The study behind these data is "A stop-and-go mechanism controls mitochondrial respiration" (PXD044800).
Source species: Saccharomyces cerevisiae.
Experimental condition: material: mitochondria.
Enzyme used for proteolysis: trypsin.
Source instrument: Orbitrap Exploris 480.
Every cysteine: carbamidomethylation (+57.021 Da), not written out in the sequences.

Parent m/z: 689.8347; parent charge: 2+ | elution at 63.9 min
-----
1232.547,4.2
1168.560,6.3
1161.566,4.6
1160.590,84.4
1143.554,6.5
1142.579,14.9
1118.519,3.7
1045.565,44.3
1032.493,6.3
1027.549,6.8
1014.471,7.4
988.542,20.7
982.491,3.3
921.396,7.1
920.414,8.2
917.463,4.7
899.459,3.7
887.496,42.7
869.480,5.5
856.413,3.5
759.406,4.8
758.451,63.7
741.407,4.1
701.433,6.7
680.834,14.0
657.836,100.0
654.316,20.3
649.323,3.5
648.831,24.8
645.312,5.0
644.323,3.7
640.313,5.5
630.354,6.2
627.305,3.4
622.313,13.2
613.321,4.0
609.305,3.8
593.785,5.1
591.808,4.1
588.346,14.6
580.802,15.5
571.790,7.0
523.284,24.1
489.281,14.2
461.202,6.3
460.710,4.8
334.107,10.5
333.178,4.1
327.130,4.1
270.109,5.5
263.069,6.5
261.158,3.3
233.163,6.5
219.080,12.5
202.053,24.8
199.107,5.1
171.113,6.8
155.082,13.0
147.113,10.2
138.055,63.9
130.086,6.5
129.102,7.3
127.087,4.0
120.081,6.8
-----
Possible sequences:
1) AM(ox)DGTEGLVRGEK [99%]
Monoisotopic mass: 1377.6558 Da
Precursor mass error: -0.7 ppm
Share of listed intensity explained: 72%
Bond coverage: 11 of 12
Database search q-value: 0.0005
Protein: ATP synthase subunit beta, mitochondrial (ATP2, P00830)
Protein positions: 96-108
Taxon: Saccharomyces cerevisiae
Measured neutral mass: 1377.655 Da
Termini: one end was not made by the enzyme
Residues whose order the peaks leave open: G11-E12
Fragment assignments: [(129.10, "y1-H2O"), (130.09, "y1-NH3"), (147.11, "y1"), (155.08, "b2-CH4SO"), (171.11, "int. GL"), (219.08, "b2"), (263.07, "int. M(ox)D"), (270.11, "b3-CH4SO"), (327.13, "b4-CH4SO"), (333.18, "y3"), (334.11, "b3"), (489.28, "y4"), (523.28, "y10^2"), (571.79, "y11-H2O^2"), (580.80, "y11^2"), (588.35, "y5"), (622.31, "y12-CH4SO^2"), (645.31, "y12-H2O^2"), (654.32, "y12^2"), (657.84, "p-CH4SO^2"), (680.83, "p-H2O^2"), (701.43, "y6"), (758.45, "y7"), (869.48, "y8-H2O"), (887.50, "y8"), (982.49, "b10-CH4SO"), (988.54, "y9"), (1027.55, "y10-H2O"), (1045.57, "y10"), (1142.58, "y11-H2O"), (1143.55, "y11-NH3"), (1160.59, "y11"), (1168.56, "b12-CH4SO"), (1232.55, "b12")]